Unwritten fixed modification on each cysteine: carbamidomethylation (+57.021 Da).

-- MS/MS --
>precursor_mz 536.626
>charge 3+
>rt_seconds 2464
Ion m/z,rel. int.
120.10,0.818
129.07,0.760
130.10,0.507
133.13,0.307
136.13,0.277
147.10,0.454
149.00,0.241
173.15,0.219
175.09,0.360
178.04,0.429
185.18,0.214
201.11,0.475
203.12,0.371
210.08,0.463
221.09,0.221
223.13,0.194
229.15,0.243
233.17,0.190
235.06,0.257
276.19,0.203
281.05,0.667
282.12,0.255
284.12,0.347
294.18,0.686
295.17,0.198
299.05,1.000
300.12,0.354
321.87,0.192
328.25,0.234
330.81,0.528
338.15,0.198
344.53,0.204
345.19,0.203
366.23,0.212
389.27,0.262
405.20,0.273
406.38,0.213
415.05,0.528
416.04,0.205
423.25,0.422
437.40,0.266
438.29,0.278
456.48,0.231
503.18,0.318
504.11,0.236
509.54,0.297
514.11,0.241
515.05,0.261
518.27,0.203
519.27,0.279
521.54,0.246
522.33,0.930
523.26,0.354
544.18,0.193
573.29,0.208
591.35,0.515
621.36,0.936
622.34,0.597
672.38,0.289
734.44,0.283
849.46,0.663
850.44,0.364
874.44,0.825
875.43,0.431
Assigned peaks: 120.10 [F immonium], 129.07 [y1-H2O], 136.13 [Y immonium], 147.10 [y1], 175.09 [a2], 185.18 [b2-H2O], 203.12 [b2], 276.19 [y2-H2O], 294.18 [y2], 405.20 [y3-H2O], 423.25 [y3], 503.18 [y13+++], 509.54 [y9++], 522.33 [y4], 523.26 [y4 isotope], 573.29 [b5-H2O], 591.35 [b5], 621.36 [y5], 734.44 [y6], 849.46 [y7], 850.44 [y7 isotope], 874.44 [b8], 875.43 [b8 isotope]
Candidate: TTKPYPADIVVQ(+0.98)FK
Conf.: 99%
Formula: C76H118N16O22
Theoretical neutral mass: 1606.8607 Da
Intensity explained: 46%
Bond coverage: 10 of 13
Source protein: Contactin-1 (CNTN1, Q12860)
Measured neutral mass: 1606.856 Da
Residues the ladder does not order: K3-Y5, P6-A7

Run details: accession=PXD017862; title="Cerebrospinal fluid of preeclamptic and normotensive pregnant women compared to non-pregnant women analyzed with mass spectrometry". Source species: Homo sapiens. The proteins had been digested by trypsin. The instrument in this experiment was Orbitrap Fusion Lumos; ions were fragmented by HCD. The fragment scans are low resolution (about ±0.5 m/z).